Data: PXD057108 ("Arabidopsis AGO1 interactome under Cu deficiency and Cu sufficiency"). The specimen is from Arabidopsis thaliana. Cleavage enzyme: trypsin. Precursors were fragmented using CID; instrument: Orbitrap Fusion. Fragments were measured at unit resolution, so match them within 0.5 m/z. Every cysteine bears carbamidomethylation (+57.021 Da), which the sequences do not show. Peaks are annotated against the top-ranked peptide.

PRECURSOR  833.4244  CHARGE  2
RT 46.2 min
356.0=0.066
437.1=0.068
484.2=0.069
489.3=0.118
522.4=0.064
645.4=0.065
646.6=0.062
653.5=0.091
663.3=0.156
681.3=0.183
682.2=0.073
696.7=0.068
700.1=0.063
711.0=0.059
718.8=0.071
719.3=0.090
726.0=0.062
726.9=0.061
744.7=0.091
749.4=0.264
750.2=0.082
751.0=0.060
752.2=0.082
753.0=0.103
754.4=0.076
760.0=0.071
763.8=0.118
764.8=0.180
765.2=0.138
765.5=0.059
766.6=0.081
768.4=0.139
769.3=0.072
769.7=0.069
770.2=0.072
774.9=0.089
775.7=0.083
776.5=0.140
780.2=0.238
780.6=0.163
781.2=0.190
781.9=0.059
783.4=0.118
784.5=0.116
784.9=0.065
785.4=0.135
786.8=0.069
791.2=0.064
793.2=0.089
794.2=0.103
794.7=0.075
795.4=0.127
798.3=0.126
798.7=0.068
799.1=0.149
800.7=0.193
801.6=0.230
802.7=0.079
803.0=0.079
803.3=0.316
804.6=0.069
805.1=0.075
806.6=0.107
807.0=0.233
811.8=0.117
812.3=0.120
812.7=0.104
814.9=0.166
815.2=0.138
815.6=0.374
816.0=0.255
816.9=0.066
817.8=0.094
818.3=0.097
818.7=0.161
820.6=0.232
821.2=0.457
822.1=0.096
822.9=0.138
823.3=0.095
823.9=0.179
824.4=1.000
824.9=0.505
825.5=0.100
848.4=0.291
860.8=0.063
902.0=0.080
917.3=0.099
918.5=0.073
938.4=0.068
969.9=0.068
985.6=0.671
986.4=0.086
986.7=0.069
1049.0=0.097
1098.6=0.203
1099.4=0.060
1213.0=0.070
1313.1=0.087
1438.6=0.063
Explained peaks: 489.3: y5, 749.4: y7 +ME, 848.4: y8 +V, 985.6: y9 +H, 1098.6: y10 +L, 765.2: y14++, 681.3: b6, 818.3: b7 +H, 437.1: b4-H2O, 663.3: b6-H2O, 824.4: prec-H2O++, 682.2: b6 isotope
Plausible peptides:
  HTDTLLHVMEGVSAR	99%
Theoretical neutral mass: 1664.8304 Da; Precursor error: +2.3 ppm; Explained intensity: 24%; Cleavages seen: 6 of 14